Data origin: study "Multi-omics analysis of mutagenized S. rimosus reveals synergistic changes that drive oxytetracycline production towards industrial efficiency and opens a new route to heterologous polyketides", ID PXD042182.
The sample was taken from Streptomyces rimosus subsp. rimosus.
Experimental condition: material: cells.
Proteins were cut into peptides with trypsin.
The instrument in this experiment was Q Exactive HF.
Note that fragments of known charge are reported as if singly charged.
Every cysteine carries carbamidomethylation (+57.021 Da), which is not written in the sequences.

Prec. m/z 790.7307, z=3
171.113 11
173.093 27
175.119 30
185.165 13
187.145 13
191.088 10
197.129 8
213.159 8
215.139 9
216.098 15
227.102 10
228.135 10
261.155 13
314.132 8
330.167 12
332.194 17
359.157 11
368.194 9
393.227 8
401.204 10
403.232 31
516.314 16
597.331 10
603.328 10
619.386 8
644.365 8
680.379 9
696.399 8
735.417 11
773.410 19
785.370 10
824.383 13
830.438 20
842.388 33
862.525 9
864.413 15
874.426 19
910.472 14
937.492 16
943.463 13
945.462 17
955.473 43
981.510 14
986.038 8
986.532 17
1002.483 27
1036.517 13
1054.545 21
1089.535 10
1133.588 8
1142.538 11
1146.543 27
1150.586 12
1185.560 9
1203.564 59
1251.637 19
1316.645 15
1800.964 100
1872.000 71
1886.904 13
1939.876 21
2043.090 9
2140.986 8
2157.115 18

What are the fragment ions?
m/z 261.155: y2
m/z 332.194: y3
m/z 403.232: y4
m/z 516.314: y5
m/z 644.365: y6
m/z 773.410: y7
m/z 830.438: y8
m/z 945.462: y9
m/z 1002.483: y10
m/z 1146.543: y12
m/z 1203.564: y13
m/z 1316.645: y14
m/z 173.093: b2
m/z 359.157: b4
m/z 785.370: b8
m/z 842.388: b9
m/z 955.473: b10
m/z 1054.545: b11
m/z 1185.560: y13-H2O
m/z 824.383: b9-H2O
m/z 171.113: internal-LG
m/z 185.165: internal-IV-CO
m/z 213.159: internal-IV
m/z 227.102: internal-PE
m/z 228.135: internal-IGG
m/z 330.167: internal-ESL

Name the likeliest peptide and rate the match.
  TAADPESLGIVIGGSGN(+0.98)GEQIAANK, probability 99%

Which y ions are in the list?
y2, y3, y4, y5, y6, y7, y8, y9, y10, y12, y13 and y14.